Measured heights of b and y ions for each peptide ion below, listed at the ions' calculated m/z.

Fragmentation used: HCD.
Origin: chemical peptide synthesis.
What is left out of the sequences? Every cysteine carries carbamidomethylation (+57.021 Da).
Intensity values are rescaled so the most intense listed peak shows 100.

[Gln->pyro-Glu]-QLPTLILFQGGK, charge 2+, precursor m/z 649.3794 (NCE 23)
261.16 5 y3
322.18 2 b3
389.21 4 y4
423.22 12 b4
536.31 38 b5
537.32 59 y10²⁺
649.37 100 y6
762.45 32 y7
875.53 7 y8
976.58 3 y9

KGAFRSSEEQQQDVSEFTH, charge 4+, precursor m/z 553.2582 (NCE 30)
129.07 11 y2²⁺
156.08 65 y1
186.12 2 b2
257.12 40 y2
257.16 1 b3
280.67 2 b5²⁺
310.64 8 y5²⁺
360.17 4 y6²⁺
367.70 4 b7²⁺
374.18 8 b10³⁺
404.19 32 y3
416.87 13 b11³⁺
432.22 24 b8²⁺
459.56 5 b12³⁺
496.74 63 b9²⁺
497.90 9 b13³⁺
533.24 20 y4
559.93 2 b15³⁺
560.77 100 b10²⁺
620.27 100 y5
624.80 61 b11²⁺
688.83 10 b12²⁺
719.34 23 y6
746.34 66 b13²⁺
795.88 3 b14²⁺
834.36 25 y7
863.44 2 b8
962.42 3 y8
992.48 6 b9
1120.54 4 b10

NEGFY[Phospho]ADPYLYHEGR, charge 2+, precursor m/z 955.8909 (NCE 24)
175.12 3 y1
232.14 5 y2
244.09 9 b2
301.11 5 b3
361.18 5 y3
498.24 21 y4
661.31 21 y5
691.21 10 b5
732.30 9 y11²⁺
774.39 13 y6
805.84 6 y12²⁺
834.35 54 y13²⁺
877.28 51 b7
898.87 5 y14²⁺
937.45 4 y7
1034.51 100 y8
1137.39 3 b9
1149.53 16 y9
1220.57 17 y10
1463.60 10 y11

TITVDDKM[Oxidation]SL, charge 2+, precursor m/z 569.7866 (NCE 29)
132.10 4 y1
215.14 95 b2
219.13 6 y2
316.19 22 b3
366.17 7 y3
462.72 8 y8²⁺
494.26 13 y4
609.29 16 y5
724.32 56 y6
773.40 4 b7
823.39 24 y7
924.43 100 y8

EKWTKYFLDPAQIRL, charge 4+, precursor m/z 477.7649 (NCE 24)
132.10 13 y1
201.15 1 y3²⁺
265.18 3 y4²⁺
288.20 7 y2
349.22 17 y6²⁺
401.29 42 y3
404.54 4 b9³⁺
436.89 4 b10³⁺
444.22 2 b3
460.57 1 b11³⁺
492.25 3 b7²⁺
529.35 99 y4
536.81 2 y9²⁺
545.27 2 b4
548.79 5 b8²⁺
600.38 10 y5
606.31 100 b9²⁺
654.83 14 b10²⁺
690.35 11 b11²⁺
697.44 4 y6

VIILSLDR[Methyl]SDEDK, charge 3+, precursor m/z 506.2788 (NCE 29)
147.11 7 y1
213.16 26 b2
262.14 8 y2
326.24 2 b3
391.18 2 y3
439.70 5 y7²⁺
496.24 2 y8²⁺
506.31 45 b9²⁺
539.75 37 y9²⁺
596.30 57 y10²⁺
652.84 100 y11²⁺
709.38 11 y12²⁺
763.36 5 y6
878.39 6 y7
1078.50 20 y9
1191.59 4 y10

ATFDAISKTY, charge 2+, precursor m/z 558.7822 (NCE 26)
173.09 79 b2
182.08 60 y1
283.13 52 y2
320.16 2 b3
341.69 2 y6²⁺
411.22 29 y3
417.72 5 b8²⁺
435.19 35 b4
468.25 5 b9²⁺
472.74 53 y8²⁺
498.26 100 y4
506.22 36 b5
523.26 8 y9²⁺
611.34 63 y5
619.31 17 b6
682.38 68 y6
706.34 7 b7
797.40 73 y7
834.44 9 b8
935.48 27 b9
944.47 65 y8
1045.52 5 y9

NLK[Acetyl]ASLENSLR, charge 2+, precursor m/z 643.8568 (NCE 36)
175.12 11 y1
228.13 8 b2
288.20 2 y2
375.24 3 y3
398.24 29 b3
489.28 15 y4
530.29 2 y9²⁺
618.32 14 y5
731.40 13 y6
818.44 63 y7
889.47 100 y8
1059.58 50 y9

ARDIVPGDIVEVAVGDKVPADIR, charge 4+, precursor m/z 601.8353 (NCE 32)
175.12 7 y1
286.16 14 y5²⁺
288.20 90 y2
326.69 2 b6²⁺
343.17 9 b3
355.20 9 b7²⁺
403.23 3 y3
412.72 6 b8²⁺
456.26 29 b4
457.26 8 y8²⁺
469.26 6 b9²⁺
474.27 4 y4
485.77 7 y9²⁺
518.79 3 b10²⁺
535.30 13 y10²⁺
555.32 100 b5
570.82 20 y11²⁺
571.32 77 y5
583.31 10 b11²⁺
617.34 15 y18³⁺
620.36 26 y12²⁺
632.85 4 b12²⁺
668.37 4 b13²⁺
670.39 14 y6
684.88 44 y13²⁺
709.40 5 b7
734.41 53 y14²⁺
790.95 5 y15²⁺
824.43 89 b8
848.47 8 y16²⁺
876.98 8 y17²⁺
913.51 4 y8
917.51 6 b18²⁺
925.50 11 y18²⁺
937.51 35 b9
970.53 26 y9
1036.58 4 b10
1069.60 7 y10
1140.64 8 y11
1165.62 4 b11
1335.73 3 b13
1467.82 2 y14

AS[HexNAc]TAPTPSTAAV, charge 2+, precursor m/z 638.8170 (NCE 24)
118.09 5 y1
189.12 12 y2
545.29 100 y6
743.39 65 y8

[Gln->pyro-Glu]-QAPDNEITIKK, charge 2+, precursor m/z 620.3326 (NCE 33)
147.11 23 y1
183.08 4 b2
275.21 33 y2
280.13 3 b3
388.29 9 y3
395.16 2 b4
423.26 6 y7²⁺
480.77 2 y8²⁺
489.34 27 y4
509.20 5 b5
529.30 100 y9²⁺
564.82 1 y10²⁺
602.42 18 y5
638.24 27 b6
731.47 11 y6
751.33 1 b7
845.51 15 y7
852.37 1 b8
960.54 17 y8
1057.59 3 y9

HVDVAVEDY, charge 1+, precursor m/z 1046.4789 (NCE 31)
237.13 86 b2
352.16 49 b3
451.23 62 b4
522.27 100 b5
621.34 46 b6
750.38 25 b7
865.41 24 b8

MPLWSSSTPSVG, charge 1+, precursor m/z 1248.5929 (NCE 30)
229.10 16 b2
342.18 100 b3
359.19 89 y4
528.26 68 b4
615.30 44 b5
702.33 21 b6
789.36 14 b7
890.41 32 b8
1173.56 16 b11